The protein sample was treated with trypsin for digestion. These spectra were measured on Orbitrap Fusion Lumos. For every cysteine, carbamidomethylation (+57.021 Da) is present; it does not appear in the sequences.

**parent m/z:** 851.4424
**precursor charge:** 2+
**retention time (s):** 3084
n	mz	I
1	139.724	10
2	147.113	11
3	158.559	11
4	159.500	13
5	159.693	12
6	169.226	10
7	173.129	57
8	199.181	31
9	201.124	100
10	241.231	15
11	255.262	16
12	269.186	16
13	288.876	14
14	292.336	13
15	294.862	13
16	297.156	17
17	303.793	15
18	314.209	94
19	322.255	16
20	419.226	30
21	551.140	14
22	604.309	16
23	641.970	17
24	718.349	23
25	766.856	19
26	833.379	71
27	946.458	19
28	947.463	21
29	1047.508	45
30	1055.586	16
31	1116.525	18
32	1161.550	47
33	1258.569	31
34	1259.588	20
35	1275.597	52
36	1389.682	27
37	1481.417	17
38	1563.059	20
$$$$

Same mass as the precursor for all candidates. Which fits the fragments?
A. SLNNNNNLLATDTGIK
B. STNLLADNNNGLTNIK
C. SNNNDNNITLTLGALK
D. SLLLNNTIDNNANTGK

Choose D, SLLLNNTIDNNANTGK.

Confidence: 0.99
Ions assigned: 147.113 y1 | 419.226 y4 | 604.309 y6 | 718.349 y7 | 833.379 y8 | 946.458 y9 | 1047.508 y10 | 1161.550 y11 | 1275.597 y12 | 201.124 b2 | 314.209 b3 | 1258.569 y12-NH3 | 173.129 a2 | 947.463 y9 13C